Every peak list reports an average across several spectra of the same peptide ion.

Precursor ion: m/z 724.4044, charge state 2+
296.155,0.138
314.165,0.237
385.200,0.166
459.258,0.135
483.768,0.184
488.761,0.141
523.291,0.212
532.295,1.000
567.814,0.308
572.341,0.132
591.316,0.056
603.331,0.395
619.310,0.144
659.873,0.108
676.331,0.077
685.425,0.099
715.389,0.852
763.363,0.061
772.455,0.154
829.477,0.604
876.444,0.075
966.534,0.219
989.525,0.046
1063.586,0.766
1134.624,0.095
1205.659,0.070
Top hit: EIAAPHGSILGAVGR (high, 99%)
Modified residues: none | Calculated mass: 1446.7943 Da | Share of listed intensity explained: 98% | Cleavages seen: 10 of 14
Fragment ions: 296.155 b3-H2O; 314.165 b3; 385.200 b4; 459.258 y5; 483.768 y10²⁺; 523.291 y11-H2O²⁺; 532.295 y11²⁺; 567.814 y12²⁺; 572.341 y6; 591.316 a6; 603.331 y13²⁺; 619.310 b6; 659.873 y14²⁺; 676.331 b7; 685.425 y7; 715.389 precursor-H2O²⁺; 763.363 b8; 772.455 y8; 829.477 y9; 876.444 b9; 966.534 y10; 989.525 b10; 1063.586 y11; 1134.624 y12; 1205.659 y13

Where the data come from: Source organism: Zea mays. Fragmentation | CID.